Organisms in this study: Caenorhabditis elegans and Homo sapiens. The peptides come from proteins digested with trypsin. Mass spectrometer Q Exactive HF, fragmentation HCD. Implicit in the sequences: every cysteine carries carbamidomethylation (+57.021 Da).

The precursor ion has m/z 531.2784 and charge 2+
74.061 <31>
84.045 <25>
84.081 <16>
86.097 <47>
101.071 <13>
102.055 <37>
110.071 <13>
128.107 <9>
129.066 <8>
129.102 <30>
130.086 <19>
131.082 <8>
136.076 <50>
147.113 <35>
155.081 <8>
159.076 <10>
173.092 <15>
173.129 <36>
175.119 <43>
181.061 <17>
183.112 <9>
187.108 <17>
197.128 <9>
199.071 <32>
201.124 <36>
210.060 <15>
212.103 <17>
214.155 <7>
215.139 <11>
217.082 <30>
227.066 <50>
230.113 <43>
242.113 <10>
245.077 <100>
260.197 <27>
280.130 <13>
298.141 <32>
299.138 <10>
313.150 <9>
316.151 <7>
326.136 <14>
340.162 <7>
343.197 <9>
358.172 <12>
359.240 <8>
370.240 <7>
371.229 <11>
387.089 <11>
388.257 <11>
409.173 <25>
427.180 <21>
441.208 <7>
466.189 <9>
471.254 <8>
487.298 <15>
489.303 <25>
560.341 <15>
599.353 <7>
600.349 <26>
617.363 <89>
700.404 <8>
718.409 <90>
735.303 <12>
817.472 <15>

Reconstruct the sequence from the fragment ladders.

Charge 2+ and m/z 531.2784 put the neutral mass of the precursor at 1060.542 Da.

y ions read from the C-terminal end; the starting point is water plus a proton (19.018):
y1 147.113: +128.095 = K
y2 260.197: +113.084 = L/I
y3 388.257: +128.060 = Q
y4 489.303: +101.046 = T
y5 560.341: +71.038 = A
y6 617.363: +57.022 = G
y7 718.409: +101.046 = T
y8 817.472: +99.063 = V
Delta (MH+ - last y): 244.08 = a gap that may be D + E, or M(+15.99) + P (this step gives no order)

What the steps support is [gap 244.08]VTGATQLK; they leave the rest open. Each L may be isoleucine.

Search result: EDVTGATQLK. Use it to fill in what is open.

- ED: calculated 244.070, observed 244.08
Calculated mass 1060.540 Da; observed 1060.542 Da.

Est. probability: 0.99
Fragment assignments: immonium T (74.06), immonium E-H2O (84.05), immonium K-NH3 (84.08), immonium L/I (86.10), immonium Q (101.07), a1 (102.06), int(GA) (129.07), y1-H2O (129.10), y1-NH3 (130.09), int(TG-CO) (131.08), y1 (147.11), int(AT-H2O) (155.08), int(TG) (159.08), int(AT) (173.09), int(VT-CO) (173.13), int(VT-H2O) (183.11), int(VT) (201.12), int(TQ-H2O) (212.10), a2 (217.08), b2-H2O (227.07), int(TQ) (230.11), b2 (245.08), y2 (260.20), a3 (316.15), b3-H2O (326.14), int(TQL) (343.20), int(GATQ) (358.17), y3-NH3 (371.23), y3 (388.26), b4-H2O (427.18), y4 (489.30), y5 (560.34), y6-H2O (599.35), y6 (617.36), y7-H2O (700.40), y7 (718.41), y8 (817.47)